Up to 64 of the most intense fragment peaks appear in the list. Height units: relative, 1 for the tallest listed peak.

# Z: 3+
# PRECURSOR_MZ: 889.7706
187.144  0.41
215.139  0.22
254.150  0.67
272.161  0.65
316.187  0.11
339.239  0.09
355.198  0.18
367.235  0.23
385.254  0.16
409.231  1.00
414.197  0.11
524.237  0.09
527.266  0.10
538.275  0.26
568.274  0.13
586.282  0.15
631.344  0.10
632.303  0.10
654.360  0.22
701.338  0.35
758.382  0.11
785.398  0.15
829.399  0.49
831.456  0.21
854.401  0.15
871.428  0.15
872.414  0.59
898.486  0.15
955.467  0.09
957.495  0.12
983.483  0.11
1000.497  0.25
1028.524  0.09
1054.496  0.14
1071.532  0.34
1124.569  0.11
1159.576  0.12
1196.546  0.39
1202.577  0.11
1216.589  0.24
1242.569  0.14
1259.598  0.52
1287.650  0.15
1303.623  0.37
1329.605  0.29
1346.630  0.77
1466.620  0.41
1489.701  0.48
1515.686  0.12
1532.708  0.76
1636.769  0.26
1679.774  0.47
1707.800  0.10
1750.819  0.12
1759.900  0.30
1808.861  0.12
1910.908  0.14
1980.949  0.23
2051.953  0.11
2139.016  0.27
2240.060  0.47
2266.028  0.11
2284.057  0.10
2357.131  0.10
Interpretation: unknown
Observed mass: 2666.290 Da

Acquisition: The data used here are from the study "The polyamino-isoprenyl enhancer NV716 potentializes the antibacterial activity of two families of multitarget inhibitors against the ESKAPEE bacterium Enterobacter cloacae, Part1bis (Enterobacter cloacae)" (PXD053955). Sample organism: Enterobacter cloacae. The sample: strain: ATCC 23355; material: cell lysate; extract: streptavidin enrichment of click-labelled proteins. Enzyme used for proteolysis: trypsin. Note that the instrument was Q Exactive Plus. These are deconvoluted peaks, so an ion of higher charge, the precursor included, can appear at its 1+ m/z.